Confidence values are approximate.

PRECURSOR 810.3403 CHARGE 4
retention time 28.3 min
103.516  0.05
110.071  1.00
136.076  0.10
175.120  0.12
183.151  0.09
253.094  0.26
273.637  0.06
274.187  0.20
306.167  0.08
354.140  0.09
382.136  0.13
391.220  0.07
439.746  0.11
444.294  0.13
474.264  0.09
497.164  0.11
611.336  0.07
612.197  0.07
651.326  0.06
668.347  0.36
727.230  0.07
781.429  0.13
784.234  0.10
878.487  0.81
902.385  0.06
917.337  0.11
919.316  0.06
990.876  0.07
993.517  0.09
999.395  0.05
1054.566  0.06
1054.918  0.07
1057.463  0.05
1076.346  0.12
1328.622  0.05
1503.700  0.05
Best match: (+42.01)-SDHDDDGYEMPDREEFQHDPLGHAEVR (confidence 0.99)
Chemical formula: C135H192N40O52S | Explained intensity: 85% | Order taken from the database: S1-H3, Y8-E9, M10-E15, Q17-H18, A24-E25
Matched peaks:
103.516  0.05 ?
110.071  1.00 imm(H)
136.076  0.10 imm(Y)
175.120  0.12 y1
183.151  0.09 ?
253.094  0.26 DH internal
273.637  0.06 ?
274.187  0.20 y2
306.167  0.08 y5(2+)
354.140  0.09 a3
382.136  0.13 b3
391.220  0.07 y7(2+)
439.746  0.11 y8(2+)
444.294  0.13 ?
474.264  0.09 y4
497.164  0.11 b4
611.336  0.07 y5
612.197  0.07 b5
651.326  0.06 y6-NH3
668.347  0.36 y6
727.230  0.07 b6
781.429  0.13 y7
784.234  0.10 b7
878.487  0.81 y8
902.385  0.06 ?
917.337  0.11 b15(2+)
919.316  0.06 ?
990.876  0.07 b16(2+)
993.517  0.09 y9
999.395  0.05 ?
1054.566  0.06 ?
1054.918  0.07 ?
1057.463  0.05 ?
1076.346  0.12 b9
1328.622  0.05 ?
1503.700  0.05 ?

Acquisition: Sampled organism(s): Haloferax volcanii. Sample details: material: cytoplasmic extract, nickel affinity eluate; extract: His6-tag co-affinity isolation, tryptic digest. Protease for the digest: trypsin. The mass spectrometer used was LTQ Orbitrap Velos, with HCD as the fragmentation method.